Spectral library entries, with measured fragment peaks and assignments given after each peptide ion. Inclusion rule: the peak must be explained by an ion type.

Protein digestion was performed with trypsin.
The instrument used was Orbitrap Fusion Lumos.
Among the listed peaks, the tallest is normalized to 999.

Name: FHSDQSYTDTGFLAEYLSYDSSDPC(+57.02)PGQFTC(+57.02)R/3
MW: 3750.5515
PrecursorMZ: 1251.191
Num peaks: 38
120.081 68 F immonium
136.076 103 Y immonium
175.119 34 y1
201.087 26 int AE
230.095 47 int PC(+57.02)-CO
258.090 80 int PC(+57.02)
283.139 28 int PGQ
285.134 63 b2
335.148 45 y2
366.128 34 int SYD
436.197 74 y3
583.264 125 y4
615.248 46 b5
702.280 35 b6
711.324 32 y5
768.339 53 y6
847.331 28 b7-H2O
848.366 65 y7-NH3
865.396 588 y7
948.386 36 b8-H2O
1025.420 56 y8
1081.417 64 b9
1105.452 43 y9-NH3
1122.478 999 y9
1182.469 28 b10
1221.484 43 b11-H2O
1237.507 30 y10
1239.490 141 b11
1324.534 41 y11
1358.560 30 a12
1368.546 38 b12-H2O
1386.556 190 b12
1411.561 72 y12
1499.642 91 b13
1526.601 70 y13
1552.673 23 b14-H2O
1570.674 36 b14
1689.659 35 y14
Confidence: confident, 99%